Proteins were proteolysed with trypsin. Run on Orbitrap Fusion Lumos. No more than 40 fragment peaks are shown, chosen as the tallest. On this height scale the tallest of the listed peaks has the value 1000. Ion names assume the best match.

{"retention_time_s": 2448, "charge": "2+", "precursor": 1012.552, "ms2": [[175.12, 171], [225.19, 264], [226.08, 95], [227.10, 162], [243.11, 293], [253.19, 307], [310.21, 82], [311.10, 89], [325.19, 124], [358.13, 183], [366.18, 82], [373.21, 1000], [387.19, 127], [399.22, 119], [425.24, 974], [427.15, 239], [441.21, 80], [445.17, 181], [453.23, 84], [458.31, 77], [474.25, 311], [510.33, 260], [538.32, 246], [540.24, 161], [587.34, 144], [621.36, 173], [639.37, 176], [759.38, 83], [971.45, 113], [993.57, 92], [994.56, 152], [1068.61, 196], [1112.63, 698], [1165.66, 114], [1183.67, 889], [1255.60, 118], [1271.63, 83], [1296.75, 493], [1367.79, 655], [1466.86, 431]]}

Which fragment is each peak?
1183.67 y13, 1112.63 y12, 1367.79 y15, 1296.75 y14, 1466.86 y16, 243.11 b2, 427.15 b4-18, 358.13 b3, 445.17 b4, 175.12 y1, 540.24 b5-18, 994.56 y11-17, 1165.66 y13-18, 226.08 b2-17, 441.21 internal PSGAGA, 458.31 y4

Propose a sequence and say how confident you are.
NQDSIVALATPSGAGAIAVIR
ID confidence: 99%

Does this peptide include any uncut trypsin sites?
No missed sites.

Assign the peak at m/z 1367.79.
m/z 1367.79 = y15; the last 15 residues (ALATPSGAGAIAVIR), charge 1+.

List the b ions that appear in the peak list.
b2, b3 and b4.

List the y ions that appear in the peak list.
y1, y4, y12, y13, y14, y15 and y16.